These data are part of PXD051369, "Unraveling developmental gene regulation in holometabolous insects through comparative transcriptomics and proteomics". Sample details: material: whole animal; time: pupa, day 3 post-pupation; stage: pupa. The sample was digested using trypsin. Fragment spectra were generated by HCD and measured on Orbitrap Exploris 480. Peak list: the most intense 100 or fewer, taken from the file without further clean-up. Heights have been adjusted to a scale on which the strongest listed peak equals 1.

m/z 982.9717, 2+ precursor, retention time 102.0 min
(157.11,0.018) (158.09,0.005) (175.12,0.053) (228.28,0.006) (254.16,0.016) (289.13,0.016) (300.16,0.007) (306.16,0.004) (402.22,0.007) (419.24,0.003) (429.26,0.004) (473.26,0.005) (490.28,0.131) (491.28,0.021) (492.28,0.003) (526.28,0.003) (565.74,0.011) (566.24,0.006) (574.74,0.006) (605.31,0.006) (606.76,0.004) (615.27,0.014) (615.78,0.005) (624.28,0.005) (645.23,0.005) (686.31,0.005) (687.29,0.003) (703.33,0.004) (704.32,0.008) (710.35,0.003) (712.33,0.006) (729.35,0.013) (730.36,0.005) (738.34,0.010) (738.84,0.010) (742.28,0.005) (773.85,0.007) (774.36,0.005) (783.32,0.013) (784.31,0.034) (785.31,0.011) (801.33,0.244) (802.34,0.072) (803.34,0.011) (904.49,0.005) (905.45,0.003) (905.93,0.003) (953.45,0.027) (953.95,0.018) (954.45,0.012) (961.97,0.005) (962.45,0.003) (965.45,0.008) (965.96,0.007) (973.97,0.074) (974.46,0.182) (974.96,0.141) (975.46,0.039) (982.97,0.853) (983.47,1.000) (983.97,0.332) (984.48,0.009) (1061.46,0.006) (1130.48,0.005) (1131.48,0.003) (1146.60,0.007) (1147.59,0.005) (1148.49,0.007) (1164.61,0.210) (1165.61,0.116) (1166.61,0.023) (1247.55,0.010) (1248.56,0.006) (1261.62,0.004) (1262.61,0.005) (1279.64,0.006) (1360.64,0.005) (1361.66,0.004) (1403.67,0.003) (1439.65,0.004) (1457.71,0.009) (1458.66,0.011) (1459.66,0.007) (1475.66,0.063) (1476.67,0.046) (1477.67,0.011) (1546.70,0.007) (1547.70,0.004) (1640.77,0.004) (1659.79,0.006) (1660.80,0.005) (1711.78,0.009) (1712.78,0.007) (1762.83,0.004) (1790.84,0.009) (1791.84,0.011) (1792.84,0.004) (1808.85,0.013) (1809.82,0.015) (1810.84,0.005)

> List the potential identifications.
RPASNC[+57.0215]DPYSVIDALMR
Estimated confidence: 0.99

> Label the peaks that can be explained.
mz,ion
175.12,y1
306.16,y2
419.24,y3
490.28,y4
605.31,y5
904.49,y8
1164.61,y10
1279.64,y11
1439.65,y12
1640.77,y14
1711.78,y15
1808.85,y16
254.16,b2
526.28,b5
686.31,b6
801.33,b7
1061.46,b9
1148.49,b10
574.74,b10++
1247.55,b11
624.28,b11++
1360.64,b12
1475.66,b13
738.34,b13++
1546.70,b14
773.85,b14++
1659.79,b15
1790.84,b16
157.11,y1-H2O
158.09,y1-NH3
289.13,y2-NH3
402.22,y3-NH3
473.26,y4-NH3
1146.60,y10-H2O
1261.62,y11-H2O
1262.61,y11-NH3
1791.84,y16-NH3
783.32,b7-H2O
784.31,b7-NH3
1130.48,b10-H2O
565.74,b10-H2O++
615.27,b11-H2O++
1762.83,a16
973.97,prec-H2O++
974.46,prec-NH3++
982.97,prec++
300.16,internal IDA
645.23,internal PASNC[+57.0215]D
491.28,y4 iso1
492.28,y4 iso2
566.24,b10-H2O++ iso1
615.78,b11-H2O++ iso1
738.84,b13++ iso1
774.36,b14++ iso1
785.31,b7-NH3 iso1
802.34,b7 iso1
803.34,b7 iso2
974.96,prec-NH3++ iso1
975.46,prec-NH3++ iso2
983.47,prec++ iso1
983.97,prec++ iso2
984.48,prec++ iso3
1131.48,b10-H2O iso1
1165.61,y10 iso1
1166.61,y10 iso2
1248.56,b11 iso1
1361.66,b12 iso1
1476.67,b13 iso1
1477.67,b13 iso2
1547.70,b14 iso1
1660.80,b15 iso1
1712.78,y15 iso1
1792.84,y16-NH3 iso1

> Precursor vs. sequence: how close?
That is an error of +2.3 ppm, since the calculated m/z is 982.9695.